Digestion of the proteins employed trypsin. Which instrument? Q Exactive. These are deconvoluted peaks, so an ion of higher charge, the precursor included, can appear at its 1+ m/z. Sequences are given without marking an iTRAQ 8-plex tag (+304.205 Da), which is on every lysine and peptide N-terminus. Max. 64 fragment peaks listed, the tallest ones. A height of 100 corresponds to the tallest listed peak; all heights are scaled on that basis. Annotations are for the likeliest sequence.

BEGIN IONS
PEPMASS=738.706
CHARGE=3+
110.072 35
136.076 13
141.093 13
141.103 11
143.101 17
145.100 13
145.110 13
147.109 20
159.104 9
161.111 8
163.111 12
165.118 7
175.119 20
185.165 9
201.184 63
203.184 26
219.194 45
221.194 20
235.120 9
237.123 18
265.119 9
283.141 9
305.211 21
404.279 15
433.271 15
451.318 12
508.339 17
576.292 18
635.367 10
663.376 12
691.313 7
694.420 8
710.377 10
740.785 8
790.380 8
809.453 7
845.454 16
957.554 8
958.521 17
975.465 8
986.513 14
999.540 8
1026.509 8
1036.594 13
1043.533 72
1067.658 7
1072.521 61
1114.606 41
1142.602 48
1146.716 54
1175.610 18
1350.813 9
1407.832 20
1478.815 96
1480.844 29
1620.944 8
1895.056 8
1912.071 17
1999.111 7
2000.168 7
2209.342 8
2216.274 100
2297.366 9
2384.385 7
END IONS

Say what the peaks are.
175.119: y1; 576.292: y6; 691.313: y7; 790.380: y8; 975.465: y10; 1072.521: y11; 663.376: b3; 986.513: b5; 1043.533: b6; 1142.602: b7; 1026.509: b6-NH3; 958.521: a5; 1114.606: a7; 283.141: PGQ internal; 110.072: imm H; 305.211: intact tag

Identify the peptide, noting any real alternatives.
SRDWHGVPGQVDAAMAGR (near certain)

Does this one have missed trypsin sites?
The chain stayed uncut after R2, which makes 1.

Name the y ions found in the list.
y1, y6, y7, y8, y10 and y11.

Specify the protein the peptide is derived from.
Vitronectin (VTN, P04004), residues 336 to 353.